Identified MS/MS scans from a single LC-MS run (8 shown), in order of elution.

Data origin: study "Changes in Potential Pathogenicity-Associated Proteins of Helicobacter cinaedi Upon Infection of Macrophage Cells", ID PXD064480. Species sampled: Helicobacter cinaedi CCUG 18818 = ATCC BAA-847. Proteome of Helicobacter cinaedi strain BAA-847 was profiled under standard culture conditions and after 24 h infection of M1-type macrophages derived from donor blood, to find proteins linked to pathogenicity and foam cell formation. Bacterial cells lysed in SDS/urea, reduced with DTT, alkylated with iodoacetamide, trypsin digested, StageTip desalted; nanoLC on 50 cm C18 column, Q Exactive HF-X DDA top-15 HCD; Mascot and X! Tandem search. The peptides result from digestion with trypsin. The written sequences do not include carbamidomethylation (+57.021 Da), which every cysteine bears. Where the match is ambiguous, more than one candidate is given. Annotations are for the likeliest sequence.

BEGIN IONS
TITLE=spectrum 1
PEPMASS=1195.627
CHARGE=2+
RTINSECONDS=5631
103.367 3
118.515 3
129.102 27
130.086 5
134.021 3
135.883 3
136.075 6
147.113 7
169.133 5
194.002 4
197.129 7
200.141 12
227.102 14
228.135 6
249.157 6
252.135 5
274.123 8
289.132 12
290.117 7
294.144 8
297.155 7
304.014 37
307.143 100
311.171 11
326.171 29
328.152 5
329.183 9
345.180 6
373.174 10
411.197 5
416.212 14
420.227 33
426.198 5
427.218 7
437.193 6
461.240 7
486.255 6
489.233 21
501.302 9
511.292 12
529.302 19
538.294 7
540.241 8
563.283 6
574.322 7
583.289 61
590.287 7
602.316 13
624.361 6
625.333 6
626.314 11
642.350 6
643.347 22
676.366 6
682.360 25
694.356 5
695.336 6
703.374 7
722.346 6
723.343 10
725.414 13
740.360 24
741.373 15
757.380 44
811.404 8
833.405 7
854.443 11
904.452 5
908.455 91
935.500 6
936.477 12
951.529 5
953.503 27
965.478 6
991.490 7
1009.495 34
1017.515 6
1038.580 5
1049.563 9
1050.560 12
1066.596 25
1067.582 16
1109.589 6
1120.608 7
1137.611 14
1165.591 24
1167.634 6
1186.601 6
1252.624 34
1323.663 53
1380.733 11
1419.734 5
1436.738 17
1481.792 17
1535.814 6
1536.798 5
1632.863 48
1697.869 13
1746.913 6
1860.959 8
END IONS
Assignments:
147.113 y1 +K
307.143 y2 +C
420.227 y3 +I
583.289 y4 +Y
682.360 y5 +V
811.404 y6 +E
908.455 y7 +P
1009.495 y8 +T
1165.591 y10 +GV
1252.624 y11 +S
1323.663 y12 +A
1436.738 y13 +I
1535.814 y14 +V
1632.863 y15 +P
1746.913 y16 +N
1860.959 y17 +N
200.141 b2 +AK
329.183 b3 +E
416.212 b4 +S
529.302 b5 +I
643.347 b6 +N
757.380 b7 +N
854.443 b8 +P
953.503 b9 +V
1066.596 b10 +I
1137.611 b11 +A
1380.733 b14 +SGV
1481.792 b15 +T
129.102 y1-H2O
130.086 y1-NH3
289.132 y2-H2O
290.117 y2-NH3
991.490 y8-H2O
1419.734 y13-NH3
311.171 b3-H2O
511.292 b5-H2O
625.333 b6-H2O
626.314 b6-NH3
740.360 b7-NH3
935.500 b9-H2O
936.477 b9-NH3
1049.563 b10-NH3
1120.608 b11-NH3
501.302 a5
1186.601 precursor-NH3++
169.133 PV-CO internal
197.129 PV internal
227.102 PE internal
228.135 IN internal
274.123 IC internal
326.171 PEV internal
328.152 TPE internal
345.180 KES internal
427.218 VTPE internal
489.233 PEVY internal
602.316 PEVYI internal
136.075 Imm-Y
1050.560 b10-NH3 13C
Best candidate: AKESINNPVIASGVTPEVYICK isolated at M+1
Probability: 0.99
Also possible: none found

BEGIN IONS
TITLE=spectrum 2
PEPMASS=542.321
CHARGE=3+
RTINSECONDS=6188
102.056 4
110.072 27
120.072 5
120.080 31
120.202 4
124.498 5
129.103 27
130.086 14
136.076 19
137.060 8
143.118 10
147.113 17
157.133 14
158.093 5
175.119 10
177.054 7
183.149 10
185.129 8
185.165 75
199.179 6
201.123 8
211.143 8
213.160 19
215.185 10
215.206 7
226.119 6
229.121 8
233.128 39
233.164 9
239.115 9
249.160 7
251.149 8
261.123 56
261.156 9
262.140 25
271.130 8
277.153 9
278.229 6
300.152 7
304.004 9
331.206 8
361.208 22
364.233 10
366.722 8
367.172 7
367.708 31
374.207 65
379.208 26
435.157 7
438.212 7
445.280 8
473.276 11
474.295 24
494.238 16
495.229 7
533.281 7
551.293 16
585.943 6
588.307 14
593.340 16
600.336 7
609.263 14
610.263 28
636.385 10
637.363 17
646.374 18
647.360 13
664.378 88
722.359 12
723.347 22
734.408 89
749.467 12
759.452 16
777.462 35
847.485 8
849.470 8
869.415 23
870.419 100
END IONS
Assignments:
147.113 y1 +K
262.140 y2 +D
361.208 y3 +V
474.295 y4 +L
734.408 y6 +PY
367.708 y6++
847.485 y7 +L
364.233 b3 +LLH
593.340 b5 +TQ
664.378 b6 +A
777.462 b7 +L
129.103 y1-H2O
130.086 y1-NH3
759.452 b7-H2O
199.179 a2
636.385 a6
749.467 a7
367.172 HTQ internal
374.207 LPY internal
438.212 HTQA internal
473.276 PYLV internal
588.307 PYLVD internal
110.072 Imm-H
136.076 Imm-Y
Best candidate: LLHTQALLPYLVDK isolated at M+1
Probability: 0.99
Also possible: none found

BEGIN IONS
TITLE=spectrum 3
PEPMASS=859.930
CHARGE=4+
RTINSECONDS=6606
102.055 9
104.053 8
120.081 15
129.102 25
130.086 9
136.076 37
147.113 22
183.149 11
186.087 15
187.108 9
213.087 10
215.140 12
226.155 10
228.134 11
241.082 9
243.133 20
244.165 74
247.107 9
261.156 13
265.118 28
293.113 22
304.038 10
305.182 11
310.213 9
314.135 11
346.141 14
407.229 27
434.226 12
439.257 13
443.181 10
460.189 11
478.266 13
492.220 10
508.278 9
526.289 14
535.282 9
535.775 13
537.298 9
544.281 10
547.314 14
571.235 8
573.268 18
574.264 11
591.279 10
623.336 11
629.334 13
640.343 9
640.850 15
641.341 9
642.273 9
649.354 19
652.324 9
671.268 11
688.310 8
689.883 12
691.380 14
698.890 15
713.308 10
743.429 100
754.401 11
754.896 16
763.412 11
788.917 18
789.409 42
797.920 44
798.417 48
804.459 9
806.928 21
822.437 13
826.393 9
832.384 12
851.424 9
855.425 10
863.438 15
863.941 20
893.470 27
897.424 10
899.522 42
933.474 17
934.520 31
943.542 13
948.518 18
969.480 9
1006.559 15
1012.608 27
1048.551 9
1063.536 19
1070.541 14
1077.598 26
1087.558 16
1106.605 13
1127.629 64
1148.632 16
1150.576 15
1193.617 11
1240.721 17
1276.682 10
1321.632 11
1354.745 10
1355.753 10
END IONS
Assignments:
147.113 y1 +K
244.165 y2 +P
407.229 y3 +Y
478.266 y4 +A
691.380 y6 +NV
804.459 y7 +L
948.518 y9 +GS
1063.536 y10 +D
1150.576 y11 +S
1321.632 y13 +GN
1087.558 b9
544.281 b9++
649.354 b11++ +PI
698.890 b12++ +V
763.412 b13++ +E
806.928 b14++ +S
129.102 y1-H2O
130.086 y1-NH3
226.155 y2-H2O
652.324 y13-H2O++
969.480 b8-NH3
1070.541 b9-NH3
535.282 b9-H2O++
535.775 b9-NH3++
640.343 b11-H2O++
640.850 b11-NH3++
689.883 b12-H2O++
754.401 b13-H2O++
754.896 b13-NH3++
797.920 b14-H2O++
798.417 b14-NH3++
863.438 b15-H2O++
863.941 b15-NH3++
855.425 precursor-NH3++++
310.213 PIV internal
439.257 PIVE internal
526.289 PIVES internal
102.055 Imm-E
104.053 Imm-M
136.076 Imm-Y
Best candidate: QQHIQTHLTPIVESMIEEGNSDGSLNVAYPK isolated at M+1
Probability: 0.99
Also possible: none found

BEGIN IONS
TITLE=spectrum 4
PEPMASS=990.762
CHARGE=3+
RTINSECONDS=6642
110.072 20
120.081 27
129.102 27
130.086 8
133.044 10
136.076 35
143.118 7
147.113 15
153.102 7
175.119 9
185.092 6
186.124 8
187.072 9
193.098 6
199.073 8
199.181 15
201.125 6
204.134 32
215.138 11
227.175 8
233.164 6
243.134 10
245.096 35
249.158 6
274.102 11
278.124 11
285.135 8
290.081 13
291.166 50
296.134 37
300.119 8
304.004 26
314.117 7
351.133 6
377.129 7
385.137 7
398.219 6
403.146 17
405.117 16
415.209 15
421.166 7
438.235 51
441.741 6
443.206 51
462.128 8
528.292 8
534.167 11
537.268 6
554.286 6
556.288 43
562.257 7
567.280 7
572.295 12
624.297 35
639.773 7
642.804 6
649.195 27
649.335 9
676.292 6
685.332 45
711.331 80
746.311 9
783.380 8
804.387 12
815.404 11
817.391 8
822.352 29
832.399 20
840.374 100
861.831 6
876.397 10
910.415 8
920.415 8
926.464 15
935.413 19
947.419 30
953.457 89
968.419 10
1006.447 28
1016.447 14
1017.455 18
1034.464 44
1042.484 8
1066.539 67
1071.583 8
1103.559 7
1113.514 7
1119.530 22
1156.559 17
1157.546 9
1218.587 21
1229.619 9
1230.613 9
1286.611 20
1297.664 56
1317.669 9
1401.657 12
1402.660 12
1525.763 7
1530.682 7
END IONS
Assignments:
147.113 y1 +K
204.134 y2 +G
291.166 y3 +S
438.235 y4 +F
567.280 y5 +E
624.297 y6 +G
711.331 y7 +S
840.374 y8 +E
953.457 y9 +I
1066.539 y10 +L
1229.619 y11 +Y
1286.611 y12 +G
1401.657 y13 +D
1530.682 y14 +E
296.134 b3 +ASH
443.206 b4 +F
556.288 b5 +I
685.332 b6 +E
832.399 b7 +F
947.419 b8 +D
1034.464 b9 +S
639.773 b11++ +PM(ox)
129.102 y1-H2O
130.086 y1-NH3
186.124 y2-H2O
822.352 y8-H2O
278.124 b3-H2O
1016.447 b9-H2O
1113.514 b10-H2O
415.209 a4
528.292 a5
185.092 SP internal
187.072 GE internal
199.181 LI-CO internal
215.138 IE-CO internal
227.175 LI internal
243.134 IE internal
245.096 PM(ox) internal
274.102 ESG internal
285.135 HF internal
290.081 CE internal
300.119 DSP internal
398.219 HFI internal
403.146 ESGE internal
462.128 CEDG internal
534.167 PM(ox)CE internal
537.268 FIEF internal
649.195 PM(ox)CED internal
110.072 Imm-H
120.081 Imm-F
133.044 Imm-C(cam)
136.076 Imm-Y
1017.455 b9-H2O 13C
1230.613 y11 13C
1402.660 y13 13C
Best candidate: ASHFIEFDSPM(ox)CEDGYLIESGEFSGK isolated at M+2
Probability: 0.99
Also possible: none found

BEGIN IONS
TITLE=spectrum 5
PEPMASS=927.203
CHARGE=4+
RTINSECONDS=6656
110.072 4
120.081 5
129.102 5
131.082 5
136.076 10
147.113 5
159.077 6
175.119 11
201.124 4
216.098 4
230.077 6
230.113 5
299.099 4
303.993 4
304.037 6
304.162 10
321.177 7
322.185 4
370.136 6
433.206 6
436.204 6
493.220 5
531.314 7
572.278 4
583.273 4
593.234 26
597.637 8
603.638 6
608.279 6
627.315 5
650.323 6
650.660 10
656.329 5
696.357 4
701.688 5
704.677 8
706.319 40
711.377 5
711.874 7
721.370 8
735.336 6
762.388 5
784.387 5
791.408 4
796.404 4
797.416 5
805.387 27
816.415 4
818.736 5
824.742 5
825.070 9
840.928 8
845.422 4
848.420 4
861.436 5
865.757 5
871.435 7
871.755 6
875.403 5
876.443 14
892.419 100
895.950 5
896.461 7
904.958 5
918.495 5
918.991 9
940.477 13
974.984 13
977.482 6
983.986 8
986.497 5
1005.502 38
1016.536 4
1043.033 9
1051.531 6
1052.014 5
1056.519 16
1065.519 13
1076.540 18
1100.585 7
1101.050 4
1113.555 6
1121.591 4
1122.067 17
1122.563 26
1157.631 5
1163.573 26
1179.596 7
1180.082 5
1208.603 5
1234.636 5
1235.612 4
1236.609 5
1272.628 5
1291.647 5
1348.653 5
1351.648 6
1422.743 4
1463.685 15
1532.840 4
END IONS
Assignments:
175.119 y1 +R
304.162 y2 +E
433.206 y3 +E
593.234 y4 +C
706.319 y5 +L
805.387 y6 +V
892.419 y7 +S
1005.502 y8 +I
1076.540 y9 +A
1163.573 y10 +S
1291.647 y12 +GA
1348.653 y13 +G
1463.685 y14 +N(deam)
159.077 b2 +AS
608.279 b7
721.370 b8 +I
572.278 b12++
784.387 b16++
840.928 b17++ +L
876.443 b18++ +A
940.477 b19++ +Q
627.315 b19+++
983.986 b20++ +S
656.329 b20+++
1065.519 b21++ +Y
1122.067 b22++ +L
1236.609 b25++ +N(deam)GG
824.742 b25+++
848.420 b26+++ +A
1180.082 y22-H2O++
875.403 b10-H2O
974.984 b20-H2O++
1056.519 b21-H2O++
1113.555 b22-NH3++
131.082 a2
201.124 VT internal
216.098 QS internal
230.077 N(deam)GG internal
230.113 ASA internal
322.185 HLA internal
110.072 Imm-H
136.076 Imm-Y
825.070 b25+++ 13C
1122.563 b22++ 13C
Best candidate: ASPSAGHIGDIHSVTHLAQSYLN(deam)GGASAISVLCEER
Probability: 0.90
Also possible: none found

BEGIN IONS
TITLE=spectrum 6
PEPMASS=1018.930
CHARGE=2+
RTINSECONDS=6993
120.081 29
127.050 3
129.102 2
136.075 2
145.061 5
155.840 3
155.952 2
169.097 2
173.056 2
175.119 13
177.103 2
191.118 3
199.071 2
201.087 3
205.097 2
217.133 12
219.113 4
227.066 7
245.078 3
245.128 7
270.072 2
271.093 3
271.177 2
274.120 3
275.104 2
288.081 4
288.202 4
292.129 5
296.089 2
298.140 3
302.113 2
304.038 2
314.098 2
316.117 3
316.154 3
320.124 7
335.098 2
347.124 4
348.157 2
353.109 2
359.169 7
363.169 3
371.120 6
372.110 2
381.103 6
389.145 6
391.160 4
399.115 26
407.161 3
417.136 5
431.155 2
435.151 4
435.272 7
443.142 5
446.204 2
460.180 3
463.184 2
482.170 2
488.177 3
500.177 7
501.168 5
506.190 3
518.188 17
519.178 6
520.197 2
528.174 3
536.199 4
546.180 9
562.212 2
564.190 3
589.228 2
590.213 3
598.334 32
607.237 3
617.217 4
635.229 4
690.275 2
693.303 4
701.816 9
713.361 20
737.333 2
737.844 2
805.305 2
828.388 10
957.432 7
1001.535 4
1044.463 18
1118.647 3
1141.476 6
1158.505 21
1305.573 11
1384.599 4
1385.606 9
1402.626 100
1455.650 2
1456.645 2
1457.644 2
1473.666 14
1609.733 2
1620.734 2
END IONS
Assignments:
175.119 y1 +R
288.202 y2 +I
435.272 y3 +F
598.334 y4 +Y
713.361 y5 +D
828.388 y6 +D
957.432 y7 +E
1044.463 y8 +S
1158.505 y9 +N
1305.573 y10 +F
1402.626 y11 +P
701.816 y11++
1473.666 y12 +A
737.333 y12++
1620.734 y13 +F
245.078 b2 +ED
564.190 b5 +N(deam)GF
635.229 b6 +A
271.177 y2-NH3
1141.476 y9-NH3
1385.606 y11-NH3
693.303 y11-NH3++
1455.650 y12-H2O
1456.645 y12-NH3
227.066 b2-H2O
399.115 b4-H2O
546.180 b5-H2O
617.217 b6-H2O
536.199 a5
607.237 a6
145.061 N(deam)G-CO internal
169.097 AP internal
173.056 N(deam)G internal
177.103 GF-CO internal
191.118 FA-CO internal
205.097 GF internal
217.133 PF-CO internal
219.113 FA internal
245.128 PF internal
288.081 DN(deam)G internal
320.124 N(deam)GF internal
359.169 PFN internal
391.160 N(deam)GFA internal
435.151 DN(deam)GF internal
446.204 PFNS internal
690.275 PFNSED internal
120.081 Imm-F
136.075 Imm-Y
1457.644 y12-NH3 13C
Best candidate: EDN(deam)GFAPFNSEDDYFIR
Probability: 0.90
Also possible: none found

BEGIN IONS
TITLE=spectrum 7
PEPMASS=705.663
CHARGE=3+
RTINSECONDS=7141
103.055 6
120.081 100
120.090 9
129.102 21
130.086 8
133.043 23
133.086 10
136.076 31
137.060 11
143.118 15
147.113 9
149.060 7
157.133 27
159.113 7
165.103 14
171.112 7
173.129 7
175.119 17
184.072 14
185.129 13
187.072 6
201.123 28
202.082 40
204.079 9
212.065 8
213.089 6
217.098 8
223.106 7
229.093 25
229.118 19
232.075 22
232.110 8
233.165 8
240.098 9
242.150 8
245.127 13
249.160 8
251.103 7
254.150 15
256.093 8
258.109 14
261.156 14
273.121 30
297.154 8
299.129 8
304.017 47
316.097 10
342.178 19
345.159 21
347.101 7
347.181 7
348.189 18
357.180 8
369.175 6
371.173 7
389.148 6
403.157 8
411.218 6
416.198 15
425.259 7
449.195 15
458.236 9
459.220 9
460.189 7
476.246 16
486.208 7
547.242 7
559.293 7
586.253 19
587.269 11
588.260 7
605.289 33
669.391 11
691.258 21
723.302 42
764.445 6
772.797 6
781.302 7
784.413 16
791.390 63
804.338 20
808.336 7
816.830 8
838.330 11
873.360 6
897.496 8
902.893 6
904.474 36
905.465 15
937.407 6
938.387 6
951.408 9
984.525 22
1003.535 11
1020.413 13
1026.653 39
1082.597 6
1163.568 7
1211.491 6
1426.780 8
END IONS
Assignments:
147.113 y1 +K
261.156 y2 +N
348.189 y3 +S
476.246 y4 +Q
605.289 y5 +E
791.390 y7 +SV
904.474 y8 +L
1003.535 y9 +V
1163.568 y10 +C
232.075 b2 +AC
345.159 b3 +L
416.198 b4 +A
691.258 b6 +CD
804.338 b7 +I
951.408 b8 +F
129.102 y1-H2O
130.086 y1-NH3
458.236 y4-H2O
459.220 y4-NH3
588.260 y5-NH3
204.079 a2
347.101 ACD internal
389.148 CDI internal
460.189 LACD internal
120.081 Imm-F
133.043 Imm-C(cam)
Best candidate: ACLACDIFCVLSVEQSNK isolated at M+1
Probability: 0.99
Also possible: none found

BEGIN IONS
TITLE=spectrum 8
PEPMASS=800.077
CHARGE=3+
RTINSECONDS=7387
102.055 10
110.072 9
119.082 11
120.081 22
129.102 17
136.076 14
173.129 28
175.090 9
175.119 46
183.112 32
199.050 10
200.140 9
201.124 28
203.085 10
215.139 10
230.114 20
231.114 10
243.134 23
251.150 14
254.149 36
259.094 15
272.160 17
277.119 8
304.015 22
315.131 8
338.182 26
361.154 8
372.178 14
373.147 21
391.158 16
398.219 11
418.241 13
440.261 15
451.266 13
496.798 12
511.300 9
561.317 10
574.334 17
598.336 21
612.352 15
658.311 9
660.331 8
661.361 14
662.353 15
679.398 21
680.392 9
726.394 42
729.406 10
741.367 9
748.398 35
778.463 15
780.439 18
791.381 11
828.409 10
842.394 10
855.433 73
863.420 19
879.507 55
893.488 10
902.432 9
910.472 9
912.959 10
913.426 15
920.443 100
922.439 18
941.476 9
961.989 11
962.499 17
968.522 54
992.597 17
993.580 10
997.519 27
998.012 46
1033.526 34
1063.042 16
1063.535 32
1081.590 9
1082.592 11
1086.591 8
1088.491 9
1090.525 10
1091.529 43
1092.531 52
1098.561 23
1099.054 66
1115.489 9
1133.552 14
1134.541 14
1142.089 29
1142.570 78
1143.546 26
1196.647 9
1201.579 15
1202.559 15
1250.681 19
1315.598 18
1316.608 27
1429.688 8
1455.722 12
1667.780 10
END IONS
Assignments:
175.119 y1 +R
338.182 y2 +Y
451.266 y3 +L
598.336 y4 +F
726.394 y5 +Q
855.433 y6 +E
968.522 y7 +L
1081.590 y8 +L
1455.722 y11 +MEN
1667.780 y13 +PD
961.989 y15++ +VR
997.519 y16++ +A
1063.042 y17++ +M
1098.561 y18++ +A
1142.089 y19++ +S
201.124 b2 +IS
272.160 b3 +A
729.406 b7
941.476 b9 +PD
1201.579 b11 +ME
1315.598 b12 +N
658.311 b12++
1133.552 y19-NH3++
183.112 b2-H2O
254.149 b3-H2O
173.129 a2
361.154 SAMA internal
102.055 Imm-E
120.081 Imm-F
136.076 Imm-Y
962.499 y15++ 13C
998.012 y16++ 13C
1063.535 y17++ 13C
1082.592 y8 13C
1099.054 y18++ 13C
1316.608 b12 13C
Best candidate: ISAMAVRPDMENLLEQFLYR isolated at M+2
Probability: 0.85
Also possible: ISAMAVRPDMEN(deam)LLEQFLYR isolated at M+1 - 0.10
Deamidation and a 13C precursor both add about 1 Da.